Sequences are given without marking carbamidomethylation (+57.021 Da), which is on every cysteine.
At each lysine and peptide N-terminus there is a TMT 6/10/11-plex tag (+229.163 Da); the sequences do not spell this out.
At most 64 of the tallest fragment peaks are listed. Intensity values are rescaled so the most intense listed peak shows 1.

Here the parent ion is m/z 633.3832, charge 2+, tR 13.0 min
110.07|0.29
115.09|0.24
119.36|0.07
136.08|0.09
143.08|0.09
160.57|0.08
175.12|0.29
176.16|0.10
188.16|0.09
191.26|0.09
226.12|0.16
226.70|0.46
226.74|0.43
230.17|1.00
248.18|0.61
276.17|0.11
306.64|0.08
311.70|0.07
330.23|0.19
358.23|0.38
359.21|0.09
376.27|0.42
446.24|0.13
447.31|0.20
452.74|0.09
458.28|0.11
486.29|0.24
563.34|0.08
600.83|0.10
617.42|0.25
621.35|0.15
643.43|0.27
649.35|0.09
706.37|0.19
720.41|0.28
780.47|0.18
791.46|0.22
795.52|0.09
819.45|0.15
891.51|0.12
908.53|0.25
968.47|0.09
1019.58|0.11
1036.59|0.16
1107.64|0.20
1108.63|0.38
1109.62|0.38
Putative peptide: QQYGLAK (confidence 99%)
Mods: only the fixed ones | Formula: C52[13C]8H98N12[15N]2O15 | Precursor mass error: -2.1 ppm | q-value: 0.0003 | Observed mass: 1264.752 Da
Ions assigned: 136.08 is Y immonium; 230.17 is whole tag; 330.23 is a1; 358.23 is b1; 376.27 is y1; 447.31 is y2; 458.28 is a2; 486.29 is b2; 617.42 is y4; 621.35 is a3; 649.35 is b3; 706.37 is b4; 780.47 is y5; 791.46 is a5; 819.45 is b5; 891.51 is y6-NH3; 908.53 is y6

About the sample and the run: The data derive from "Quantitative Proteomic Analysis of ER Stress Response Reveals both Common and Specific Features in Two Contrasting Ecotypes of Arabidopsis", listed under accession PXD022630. The sample under study is from Arabidopsis thaliana. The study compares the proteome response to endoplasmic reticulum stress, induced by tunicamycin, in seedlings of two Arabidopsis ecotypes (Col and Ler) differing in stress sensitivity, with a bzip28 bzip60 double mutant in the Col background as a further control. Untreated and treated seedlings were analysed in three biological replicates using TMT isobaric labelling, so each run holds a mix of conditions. The protease here was trypsin. Instrument used: Q Exactive. Fragmentation used: HCD.